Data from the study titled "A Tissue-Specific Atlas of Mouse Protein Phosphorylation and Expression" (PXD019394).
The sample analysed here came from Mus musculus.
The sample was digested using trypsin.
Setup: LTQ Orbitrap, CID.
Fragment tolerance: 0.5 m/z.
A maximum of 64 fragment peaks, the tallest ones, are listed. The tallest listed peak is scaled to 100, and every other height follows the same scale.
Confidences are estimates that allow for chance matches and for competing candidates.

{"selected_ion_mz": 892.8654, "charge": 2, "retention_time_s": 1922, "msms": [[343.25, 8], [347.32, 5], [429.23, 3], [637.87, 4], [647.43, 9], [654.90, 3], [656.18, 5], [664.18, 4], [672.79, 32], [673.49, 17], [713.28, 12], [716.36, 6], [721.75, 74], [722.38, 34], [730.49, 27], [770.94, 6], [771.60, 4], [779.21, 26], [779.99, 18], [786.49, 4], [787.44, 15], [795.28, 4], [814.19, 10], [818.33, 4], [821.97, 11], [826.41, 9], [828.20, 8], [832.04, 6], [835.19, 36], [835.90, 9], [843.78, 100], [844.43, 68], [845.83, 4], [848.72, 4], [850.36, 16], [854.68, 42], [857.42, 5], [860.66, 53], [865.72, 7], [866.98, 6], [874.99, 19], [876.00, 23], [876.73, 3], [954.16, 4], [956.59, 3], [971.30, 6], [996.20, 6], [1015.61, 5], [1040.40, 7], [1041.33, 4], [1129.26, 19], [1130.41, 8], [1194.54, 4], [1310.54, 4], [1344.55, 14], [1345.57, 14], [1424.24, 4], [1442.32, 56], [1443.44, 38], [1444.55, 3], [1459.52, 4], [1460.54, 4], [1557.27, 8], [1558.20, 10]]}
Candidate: NLDPSEDEAS(ph)GNESIK [highly likely, 85%]; or NLDPSEDEASGNES(ph)IK [less likely, 15%]
The fragments leave the site open.
Modifications: phosphorylation on S10 | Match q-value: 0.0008 | Taxon: Mus musculus | Residues whose order the peaks leave open: S5-E6, D7-A9, G11-E13, S14-K16
Peak labels, assuming the first:
- precursor-98^2, 843.78
- y13^2, 721.75
- y13, 1442.32
- y13 M+1, 1443.44
- y13-98^2, 672.79
- y14-98^2, 730.49
- y14^2, 779.21
- y10, 1129.26
- y12^2, 673.49
- y8-98, 787.44
- y12, 1345.57
- y13-98, 1344.55
- y7, 814.19
- y6, 647.43
- y15^2, 835.90
- y14, 1557.27
- b3, 343.25
- y10 M+1, 1130.41
- b10-98, 1040.40
- b9, 971.30
- y7-98, 716.36
- y9-18, 996.20
- y3, 347.32
- b6, 656.18
- y14-98, 1459.52
- b9-17, 954.16
- b10-98 M+1, 1041.33